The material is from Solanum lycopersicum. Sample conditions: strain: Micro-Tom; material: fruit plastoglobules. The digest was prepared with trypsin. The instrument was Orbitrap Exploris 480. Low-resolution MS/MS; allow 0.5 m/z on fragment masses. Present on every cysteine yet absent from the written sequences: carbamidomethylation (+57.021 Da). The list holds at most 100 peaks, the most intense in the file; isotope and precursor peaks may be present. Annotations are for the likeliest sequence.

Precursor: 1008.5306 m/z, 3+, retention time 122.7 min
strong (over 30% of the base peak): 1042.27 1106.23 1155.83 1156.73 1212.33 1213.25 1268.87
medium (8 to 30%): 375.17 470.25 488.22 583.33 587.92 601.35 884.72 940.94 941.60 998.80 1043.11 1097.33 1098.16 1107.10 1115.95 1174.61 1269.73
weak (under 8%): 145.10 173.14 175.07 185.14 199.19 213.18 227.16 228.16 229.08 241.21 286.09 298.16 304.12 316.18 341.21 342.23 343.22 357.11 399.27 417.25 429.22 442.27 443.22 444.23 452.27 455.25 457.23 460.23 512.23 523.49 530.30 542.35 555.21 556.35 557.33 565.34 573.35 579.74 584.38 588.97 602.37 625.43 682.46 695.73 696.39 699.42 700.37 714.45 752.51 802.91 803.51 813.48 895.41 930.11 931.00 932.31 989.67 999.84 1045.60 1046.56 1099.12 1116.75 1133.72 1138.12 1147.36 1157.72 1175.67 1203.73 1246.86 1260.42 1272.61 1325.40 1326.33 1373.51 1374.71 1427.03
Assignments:
- a2, 145.10
- b2, 173.14
- y1, 175.07
- y3, 343.22
- b4, 375.17
- y4, 457.23
- b5-H2O, 470.25
- b5, 488.22
- b6-H2O, 583.33
- b6-H2O 13C, 584.38
- y10++, 587.92
- b6, 601.35
- b6 13C, 602.37
- b7, 714.45
- y14++, 802.91
- b8, 813.48
- y15++, 884.72
- y16++, 940.94
- b9, 941.60
- y17++, 998.80
- y18++, 1042.27
- y9, 1045.60
- y9 13C, 1046.56
- y19-H2O++, 1097.33
- y19++, 1106.23
- y20++, 1155.83
- y10, 1174.61
- y10 13C, 1175.67
- y21++, 1212.33
- y22++, 1268.87
- y11-NH3, 1272.61
- y23++, 1325.40
First choice: ATSDLLLVQSDLYTLTDEGYVIRNPAR (confidence 99%)
Chemical formula: C133H215N35O45 | Calculated monoisotopic mass: 3022.5611 Da | Precursor mass error: +2.9 ppm | Intensity explained: 58% | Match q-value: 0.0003 | Protein: UTP--glucose-1-phosphate uridylyltransferase (LOC101248935, A0A3Q7IRS4) | Position in protein: 368-394 | Precursor neutral mass: 3022.570 Da